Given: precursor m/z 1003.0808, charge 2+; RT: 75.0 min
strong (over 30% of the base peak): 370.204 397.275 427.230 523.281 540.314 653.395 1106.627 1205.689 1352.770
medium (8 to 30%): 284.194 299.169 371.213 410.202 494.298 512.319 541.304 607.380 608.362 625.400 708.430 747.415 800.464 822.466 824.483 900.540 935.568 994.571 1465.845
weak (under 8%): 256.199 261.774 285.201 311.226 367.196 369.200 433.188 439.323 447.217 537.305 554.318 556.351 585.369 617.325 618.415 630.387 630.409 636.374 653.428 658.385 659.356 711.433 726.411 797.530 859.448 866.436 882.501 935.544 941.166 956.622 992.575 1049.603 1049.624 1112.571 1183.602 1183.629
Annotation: b5 = 427.230; y12 = 1106.627; b6 = 540.314; b7 = 653.395; y14 = 1352.770; y13 = 1205.689; b4 = 370.204; GLL internal = 284.194; y8 = 822.466; b3 = 299.169; b8 = 800.464; parent-NH3^2 = 994.571; a6 = 512.319; y4 = 494.298; a7 = 625.400; y5 = 607.380; y6 = 708.430; y15 = 1465.845; y9 = 935.568; y11 = 1049.603; y10 = 992.575; y19^2 = 882.501
Best match: (+57.02)-IAGAGLLFVGGGIGGTILYAK
Reliability: leaning, 75%
Alternative assignments: anything else, doubtful, 25%
Precursor neutral mass: 2004.147 Da

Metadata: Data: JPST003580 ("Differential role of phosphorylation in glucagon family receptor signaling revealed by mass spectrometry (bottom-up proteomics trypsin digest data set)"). Species of origin: Homo sapiens. Conditions of this sample: strain: FreeStyle 293-F; material: cells; treatment: biotinylated GCGR agonist; dose: 1 µM; time: 10 min. The proteins had been digested by trypsin.